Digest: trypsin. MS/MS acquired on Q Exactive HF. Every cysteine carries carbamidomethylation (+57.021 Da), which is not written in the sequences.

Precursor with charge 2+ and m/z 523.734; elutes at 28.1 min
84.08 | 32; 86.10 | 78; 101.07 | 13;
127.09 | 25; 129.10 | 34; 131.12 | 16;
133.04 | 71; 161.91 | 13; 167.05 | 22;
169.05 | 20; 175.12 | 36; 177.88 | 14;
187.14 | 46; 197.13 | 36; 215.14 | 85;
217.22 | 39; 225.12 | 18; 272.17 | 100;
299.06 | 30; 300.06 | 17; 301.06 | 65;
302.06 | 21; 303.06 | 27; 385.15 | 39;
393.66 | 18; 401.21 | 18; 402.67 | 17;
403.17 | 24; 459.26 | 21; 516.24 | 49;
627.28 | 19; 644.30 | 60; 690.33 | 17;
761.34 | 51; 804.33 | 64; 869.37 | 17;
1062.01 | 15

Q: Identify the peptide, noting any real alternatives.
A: ELCQDEPR
Conf.: 0.99

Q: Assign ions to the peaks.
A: 272.17 (y2+), 215.14 (a2+), 86.10 (imm. L/I), 133.04 (imm. C(cam)), 804.33 (y6+), 644.30 (y5+), 516.24 (y4+), 385.15 (b3-H2O+), 175.12 (y1+), 225.12 (b2-H2O+), 401.21 (y3+), 393.66 (y6-H2O++), 402.67 (y6++), 101.07 (imm. Q)

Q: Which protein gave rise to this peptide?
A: Uncharacterized protein (CAUS1442_LOCUS8520, A0A7R9WVX4), residues 207 to 214.

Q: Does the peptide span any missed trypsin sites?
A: None were missed.

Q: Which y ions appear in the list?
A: y1, y2, y3, y4, y5 and y6.

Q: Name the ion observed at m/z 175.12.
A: Peak at m/z 175.12, assigned y1+: the last residue (R), charge 1+.